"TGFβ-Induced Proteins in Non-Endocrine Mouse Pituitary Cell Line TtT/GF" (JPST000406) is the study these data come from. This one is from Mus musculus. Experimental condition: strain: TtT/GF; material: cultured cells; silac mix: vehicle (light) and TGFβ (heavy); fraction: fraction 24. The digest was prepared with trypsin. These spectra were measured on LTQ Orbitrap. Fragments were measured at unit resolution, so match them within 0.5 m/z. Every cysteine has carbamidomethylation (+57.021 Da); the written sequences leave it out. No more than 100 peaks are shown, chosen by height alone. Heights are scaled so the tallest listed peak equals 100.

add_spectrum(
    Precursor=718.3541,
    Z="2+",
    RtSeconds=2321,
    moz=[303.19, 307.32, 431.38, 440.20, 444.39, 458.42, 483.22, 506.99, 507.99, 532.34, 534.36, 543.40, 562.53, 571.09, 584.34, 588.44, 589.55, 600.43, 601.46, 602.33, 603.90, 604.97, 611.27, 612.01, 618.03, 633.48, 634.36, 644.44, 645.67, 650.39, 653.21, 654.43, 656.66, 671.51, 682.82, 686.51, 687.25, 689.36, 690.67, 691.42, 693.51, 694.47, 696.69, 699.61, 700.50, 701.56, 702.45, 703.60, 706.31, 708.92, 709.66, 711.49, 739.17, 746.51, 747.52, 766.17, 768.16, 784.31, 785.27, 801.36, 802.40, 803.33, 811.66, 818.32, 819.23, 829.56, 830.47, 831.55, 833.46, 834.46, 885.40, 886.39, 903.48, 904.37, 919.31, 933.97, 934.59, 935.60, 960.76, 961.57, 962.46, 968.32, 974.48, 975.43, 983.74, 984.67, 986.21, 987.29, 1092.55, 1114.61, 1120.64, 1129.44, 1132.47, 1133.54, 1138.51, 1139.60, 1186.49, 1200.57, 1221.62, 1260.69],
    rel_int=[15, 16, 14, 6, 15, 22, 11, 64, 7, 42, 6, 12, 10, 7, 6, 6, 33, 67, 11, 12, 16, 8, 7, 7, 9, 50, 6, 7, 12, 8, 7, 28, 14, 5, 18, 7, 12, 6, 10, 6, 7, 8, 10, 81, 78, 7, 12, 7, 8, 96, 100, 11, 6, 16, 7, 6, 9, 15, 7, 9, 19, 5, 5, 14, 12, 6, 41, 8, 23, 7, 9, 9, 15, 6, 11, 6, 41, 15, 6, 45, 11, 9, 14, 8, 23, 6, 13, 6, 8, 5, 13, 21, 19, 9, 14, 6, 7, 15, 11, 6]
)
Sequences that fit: {"AGTNMMMVGVHGPK(+6)": 0.99}
Elemental formula: C53[13C]6H100N18O17S3; Calculated mass: 1434.6877 Da; Error: +4.1 ppm; Explained intensity: 32%; Bond coverage: 11 of 13; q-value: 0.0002; Species: Mus musculus; Observed mass: 1434.694 Da; Order not fixed by the main ion series: A1-G2, P13-K14
Marked peaks:
m/z 709.66: p-H2O^2+
m/z 699.61: y7
m/z 600.43: y6
m/z 961.57: y9
m/z 830.47: y8
m/z 654.43: y12^2+
m/z 1129.44: b11
m/z 603.90: y11^2+
m/z 307.32: y3
m/z 444.39: y4
m/z 974.48: b10-H2O
m/z 818.32: b8-H2O
m/z 543.40: y5
m/z 601.46: y6 isotope
m/z 962.46: y9 isotope
m/z 831.55: y8 isotope
m/z 1092.55: y10
m/z 1186.49: b12
m/z 588.44: b6-H2O